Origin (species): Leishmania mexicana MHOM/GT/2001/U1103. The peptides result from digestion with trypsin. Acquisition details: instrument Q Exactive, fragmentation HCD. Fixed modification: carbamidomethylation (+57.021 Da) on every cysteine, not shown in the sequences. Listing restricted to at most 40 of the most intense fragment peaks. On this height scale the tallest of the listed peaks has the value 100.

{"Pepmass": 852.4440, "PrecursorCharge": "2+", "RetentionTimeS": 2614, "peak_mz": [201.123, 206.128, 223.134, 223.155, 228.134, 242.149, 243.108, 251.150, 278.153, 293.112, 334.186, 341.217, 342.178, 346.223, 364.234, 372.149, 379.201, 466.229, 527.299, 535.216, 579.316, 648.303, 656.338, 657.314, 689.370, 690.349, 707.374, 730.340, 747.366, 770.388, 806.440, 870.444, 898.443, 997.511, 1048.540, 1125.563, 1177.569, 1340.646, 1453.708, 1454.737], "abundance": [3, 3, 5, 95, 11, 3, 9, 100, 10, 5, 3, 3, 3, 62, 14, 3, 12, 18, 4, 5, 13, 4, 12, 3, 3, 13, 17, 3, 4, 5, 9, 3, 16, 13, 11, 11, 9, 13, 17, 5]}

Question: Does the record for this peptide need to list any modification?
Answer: No.

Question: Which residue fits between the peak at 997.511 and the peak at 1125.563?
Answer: With a residue mass of 128.059, glutamine (Q) matches the gap of 128.052.

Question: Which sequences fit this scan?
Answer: HLLYENQVQLSTMK
Certainty: 0.99

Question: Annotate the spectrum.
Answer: y2 = 278.153 | y3 = 379.201 | y4 = 466.229 | y5 = 579.316 | y6 = 707.374 | y7 = 806.440 | y9 = 1048.540 | y10 = 1177.569 | y11 = 1340.646 | y12 = 1453.708 | b2 = 251.150 | b3 = 364.234 | b4 = 527.299 | b5 = 656.338 | b6 = 770.388 | b7 = 898.443 | b8 = 997.511 | b9 = 1125.563 | y6-H2O = 689.370 | y6-NH3 = 690.349 | b3-H2O = 346.223 | a2 = 223.155 | a7 = 870.444 | int. LS = 201.123 | int. QV = 228.134 | int. QL = 242.149 | int. NQ = 243.108 | int. YE = 293.112 | int. VQL = 341.217 | int. NQV = 342.178 | int. ENQ = 372.149 | int. YENQ = 535.216